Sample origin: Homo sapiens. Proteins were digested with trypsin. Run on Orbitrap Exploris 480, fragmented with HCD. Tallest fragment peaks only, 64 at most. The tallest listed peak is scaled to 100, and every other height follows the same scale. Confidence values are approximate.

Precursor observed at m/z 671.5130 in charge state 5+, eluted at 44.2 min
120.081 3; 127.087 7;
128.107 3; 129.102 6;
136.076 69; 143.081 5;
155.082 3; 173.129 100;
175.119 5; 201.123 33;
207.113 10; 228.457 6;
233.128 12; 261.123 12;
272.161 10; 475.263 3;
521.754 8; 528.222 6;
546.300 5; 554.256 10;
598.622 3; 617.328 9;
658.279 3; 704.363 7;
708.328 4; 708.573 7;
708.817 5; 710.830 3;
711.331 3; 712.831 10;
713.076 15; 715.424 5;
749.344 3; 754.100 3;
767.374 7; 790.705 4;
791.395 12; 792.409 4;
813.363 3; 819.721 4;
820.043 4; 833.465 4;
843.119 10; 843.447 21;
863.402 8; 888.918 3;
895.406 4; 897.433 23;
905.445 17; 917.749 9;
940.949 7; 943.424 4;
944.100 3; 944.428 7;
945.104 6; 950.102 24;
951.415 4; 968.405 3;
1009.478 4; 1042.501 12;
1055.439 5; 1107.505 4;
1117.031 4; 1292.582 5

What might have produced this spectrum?
SLAAYPYMSHSQHSPYLQSYHNSSAAAQTR (confident)

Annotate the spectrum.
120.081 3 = ?; 127.087 7 = ?;
128.107 3 = ?; 129.102 6 = ?;
136.076 69 = imm Y; 143.081 5 = AA internal;
155.082 3 = ?; 173.129 100 = a2;
175.119 5 = y1; 201.123 33 = b2;
207.113 10 = ?; 228.457 6 = ?;
233.128 12 = YP-CO internal; 261.123 12 = YP internal;
272.161 10 = b3; 475.263 3 = y4;
521.754 8 = y10²⁺; 528.222 6 = ?;
546.300 5 = y5; 554.256 10 = ?;
598.622 3 = y16³⁺; 617.328 9 = ?;
658.279 3 = ?; 704.363 7 = y7;
708.328 4 = ?; 708.573 7 = ?;
708.817 5 = ?; 710.830 3 = y13²⁺;
711.331 3 = y13²⁺ iso1; 712.831 10 = ?;
713.076 15 = ?; 715.424 5 = ?;
749.344 3 = ?; 754.100 3 = ?;
767.374 7 = y14²⁺; 790.705 4 = y21³⁺;
791.395 12 = y8; 792.409 4 = ?;
813.363 3 = ?; 819.721 4 = y22³⁺;
820.043 4 = ?; 833.465 4 = ?;
843.119 10 = ?; 843.447 21 = ?;
863.402 8 = y23³⁺; 888.918 3 = y16-NH3²⁺;
895.406 4 = ?; 897.433 23 = ?;
905.445 17 = y9; 917.749 9 = y24³⁺;
940.949 7 = y17²⁺; 943.424 4 = ?;
944.100 3 = ?; 944.428 7 = ?;
945.104 6 = ?; 950.102 24 = y25³⁺;
951.415 4 = ?; 968.405 3 = ?;
1009.478 4 = y18²⁺; 1042.501 12 = y10;
1055.439 5 = ?; 1107.505 4 = ?;
1117.031 4 = y20²⁺; 1292.582 5 = ?

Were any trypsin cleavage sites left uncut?
It has none.

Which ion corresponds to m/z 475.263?
Peak m/z 475.263 -> y4: the last 4 residues (AQTR), charge 1+.